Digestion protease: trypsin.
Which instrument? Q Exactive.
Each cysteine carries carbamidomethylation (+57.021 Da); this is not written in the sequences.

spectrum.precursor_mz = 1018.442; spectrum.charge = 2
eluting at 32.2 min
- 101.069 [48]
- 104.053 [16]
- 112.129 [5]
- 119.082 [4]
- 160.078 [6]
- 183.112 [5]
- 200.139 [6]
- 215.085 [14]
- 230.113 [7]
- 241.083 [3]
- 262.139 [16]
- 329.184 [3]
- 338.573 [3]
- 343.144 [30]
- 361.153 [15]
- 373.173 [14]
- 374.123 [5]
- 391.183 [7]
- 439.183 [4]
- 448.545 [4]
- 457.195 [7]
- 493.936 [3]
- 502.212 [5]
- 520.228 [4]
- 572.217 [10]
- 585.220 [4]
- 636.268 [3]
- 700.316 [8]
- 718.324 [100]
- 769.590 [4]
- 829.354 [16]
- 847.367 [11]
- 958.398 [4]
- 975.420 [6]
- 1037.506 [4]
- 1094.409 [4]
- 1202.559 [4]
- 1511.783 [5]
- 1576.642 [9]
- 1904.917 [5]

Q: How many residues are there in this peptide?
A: The peptide is 18 residues long.

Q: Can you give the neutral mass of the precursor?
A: 2034.869 Da, which is the difference m/z − 1.00728 multiplied by 2.

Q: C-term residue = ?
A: Lysine, symbol K.

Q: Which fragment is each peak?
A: 262.139: y2 +DK, 391.183: y3 +E, 520.228: y4 +E, 718.324: y6 +PT, 847.367: y7 +E, 975.420: y8 +Q, 1202.559: y10 +NL, 1576.642: y14, 361.153: b3 +MTQ, 373.173: y3-H2O, 502.212: y4-H2O, 700.316: y6-H2O, 829.354: y7-H2O, 958.398: y8-NH3, 215.085: b2-H2O, 343.144: b3-H2O, 230.113: int. TQ, 329.184: int. TQV, 457.195: int. EPTE, 572.217: int. PTEED, 101.069: immonium Q, 104.053: immonium M

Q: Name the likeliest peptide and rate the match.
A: {"MTQVDDSGNLQEPTEEDK": "confident"}

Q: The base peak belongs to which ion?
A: Peak m/z 718.324 -> y6: the last 6 residues (PTEEDK), charge 1+.

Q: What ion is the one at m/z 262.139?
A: The peak at m/z 262.139 is y2: the last 2 residues (DK), charge 1+.